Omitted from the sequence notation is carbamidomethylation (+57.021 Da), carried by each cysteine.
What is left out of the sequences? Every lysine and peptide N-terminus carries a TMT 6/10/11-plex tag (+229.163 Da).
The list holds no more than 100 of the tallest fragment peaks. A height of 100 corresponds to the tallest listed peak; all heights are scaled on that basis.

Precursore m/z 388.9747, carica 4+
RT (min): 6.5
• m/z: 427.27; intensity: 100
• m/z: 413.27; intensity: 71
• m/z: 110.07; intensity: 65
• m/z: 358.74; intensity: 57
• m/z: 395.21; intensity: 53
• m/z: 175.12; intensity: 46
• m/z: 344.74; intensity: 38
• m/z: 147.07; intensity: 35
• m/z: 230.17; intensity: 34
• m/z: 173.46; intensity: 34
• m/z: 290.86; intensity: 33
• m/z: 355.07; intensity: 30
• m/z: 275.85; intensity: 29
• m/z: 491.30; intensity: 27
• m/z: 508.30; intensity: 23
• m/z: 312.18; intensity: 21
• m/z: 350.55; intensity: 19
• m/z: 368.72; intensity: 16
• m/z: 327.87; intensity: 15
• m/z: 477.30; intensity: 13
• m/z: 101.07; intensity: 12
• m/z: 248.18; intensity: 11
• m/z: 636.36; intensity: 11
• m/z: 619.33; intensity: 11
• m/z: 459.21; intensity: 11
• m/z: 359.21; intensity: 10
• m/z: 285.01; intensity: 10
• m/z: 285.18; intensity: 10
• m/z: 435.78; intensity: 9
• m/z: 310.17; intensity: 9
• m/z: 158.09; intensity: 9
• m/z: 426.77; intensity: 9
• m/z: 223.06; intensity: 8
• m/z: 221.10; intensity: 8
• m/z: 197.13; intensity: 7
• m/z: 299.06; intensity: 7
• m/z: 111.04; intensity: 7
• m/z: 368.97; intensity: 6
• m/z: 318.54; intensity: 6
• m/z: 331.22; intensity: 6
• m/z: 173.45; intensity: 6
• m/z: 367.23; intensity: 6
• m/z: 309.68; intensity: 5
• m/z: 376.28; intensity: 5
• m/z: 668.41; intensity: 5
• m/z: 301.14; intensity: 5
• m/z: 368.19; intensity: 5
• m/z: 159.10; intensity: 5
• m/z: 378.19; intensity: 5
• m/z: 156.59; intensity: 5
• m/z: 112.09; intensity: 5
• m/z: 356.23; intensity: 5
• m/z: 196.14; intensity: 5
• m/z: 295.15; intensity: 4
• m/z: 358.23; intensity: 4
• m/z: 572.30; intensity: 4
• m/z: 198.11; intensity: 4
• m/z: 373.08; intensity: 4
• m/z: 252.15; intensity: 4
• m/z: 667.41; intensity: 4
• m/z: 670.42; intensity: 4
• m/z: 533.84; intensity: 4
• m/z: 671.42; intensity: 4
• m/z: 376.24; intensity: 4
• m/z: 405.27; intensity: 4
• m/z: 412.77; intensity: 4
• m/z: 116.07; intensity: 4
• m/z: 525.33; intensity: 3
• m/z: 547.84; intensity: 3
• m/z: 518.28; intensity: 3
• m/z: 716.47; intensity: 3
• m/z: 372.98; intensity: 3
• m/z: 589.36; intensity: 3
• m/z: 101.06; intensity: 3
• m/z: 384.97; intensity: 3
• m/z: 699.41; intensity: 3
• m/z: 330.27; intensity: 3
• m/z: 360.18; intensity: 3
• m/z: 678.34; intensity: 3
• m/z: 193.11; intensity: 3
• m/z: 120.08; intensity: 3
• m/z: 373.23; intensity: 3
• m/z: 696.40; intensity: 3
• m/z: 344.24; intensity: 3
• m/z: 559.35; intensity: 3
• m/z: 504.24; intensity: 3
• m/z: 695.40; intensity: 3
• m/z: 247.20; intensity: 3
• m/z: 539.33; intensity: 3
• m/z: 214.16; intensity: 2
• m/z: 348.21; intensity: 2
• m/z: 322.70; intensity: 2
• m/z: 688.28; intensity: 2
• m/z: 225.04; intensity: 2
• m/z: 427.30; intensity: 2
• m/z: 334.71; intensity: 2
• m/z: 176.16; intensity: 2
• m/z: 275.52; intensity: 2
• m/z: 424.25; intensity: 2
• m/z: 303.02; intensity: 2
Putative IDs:
#1 EKHQIM[Oxidation]HR	almost certain
Mods: oxidation on M6; Intensity explained: 47%; Cleavages seen: 7 of 7; Species: Homo sapiens; Measured neutral mass: 1551.870 Da; Stretches of unproven order: none
Explained peaks:
101.07  immonium Q
110.07  immonium H
112.09  immonium R-NH3
156.59  y2++
158.09  y1-NH3
175.12  y1
230.17  whole tag
285.18  b3+++
295.15  y2-NH3
312.18  y2
327.87  b4+++
331.22  a1
358.74  b2++
359.21  b1
372.98  precursor-CH4SO++++
373.23  precursor-CH4SO++++ isotope
395.21  y3-CH4SO
427.27  b3++
459.21  y3
491.30  b4++
508.30  y4-CH4SO
539.33  b5-NH3++
547.84  b5++
572.30  y4
636.36  y5-CH4SO
716.47  b2

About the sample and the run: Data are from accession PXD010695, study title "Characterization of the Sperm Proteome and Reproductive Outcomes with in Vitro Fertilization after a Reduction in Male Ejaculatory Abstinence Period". The sample was obtained from Homo sapiens. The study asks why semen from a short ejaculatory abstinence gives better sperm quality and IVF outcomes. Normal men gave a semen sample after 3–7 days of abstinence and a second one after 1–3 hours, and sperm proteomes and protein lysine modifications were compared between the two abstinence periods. Experimental condition: material: sperm from semen; clinical group: normal. Digestion: trypsin. The peptide ions were fragmented by HCD; the mass spectrometer was Orbitrap Fusion.